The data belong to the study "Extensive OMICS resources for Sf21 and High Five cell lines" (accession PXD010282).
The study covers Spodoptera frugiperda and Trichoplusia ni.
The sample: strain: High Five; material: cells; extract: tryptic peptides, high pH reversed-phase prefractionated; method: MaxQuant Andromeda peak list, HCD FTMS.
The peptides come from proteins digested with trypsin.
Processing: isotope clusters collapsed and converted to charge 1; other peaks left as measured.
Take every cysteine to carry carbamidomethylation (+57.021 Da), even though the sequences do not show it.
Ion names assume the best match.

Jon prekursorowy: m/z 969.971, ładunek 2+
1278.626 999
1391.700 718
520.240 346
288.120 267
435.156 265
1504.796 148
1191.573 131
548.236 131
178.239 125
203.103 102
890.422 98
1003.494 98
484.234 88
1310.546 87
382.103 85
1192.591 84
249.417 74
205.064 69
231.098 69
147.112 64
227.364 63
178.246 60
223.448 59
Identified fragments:
147.112 → y1
203.103 → a2
205.064 → internal-GM(ox)
231.098 → b2
288.120 → b3
435.156 → b4
520.240 → y5
548.236 → b5
890.422 → y8
1003.494 → y9
1191.573 → y11
1278.626 → y12
1391.700 → y13
1504.796 → y14
ID: TEGM(ox)IISSTIEQLSGDNK, very high
Calculated monoisotopic mass: 1937.9252 Da | Share of listed intensity explained: 83% | Backbone bonds with an ion: 10 of 17 | Neutral mass: 1937.927 Da | Residues whose order the peaks leave open: T1-E2, S8-T9, E11-L13, S14-N17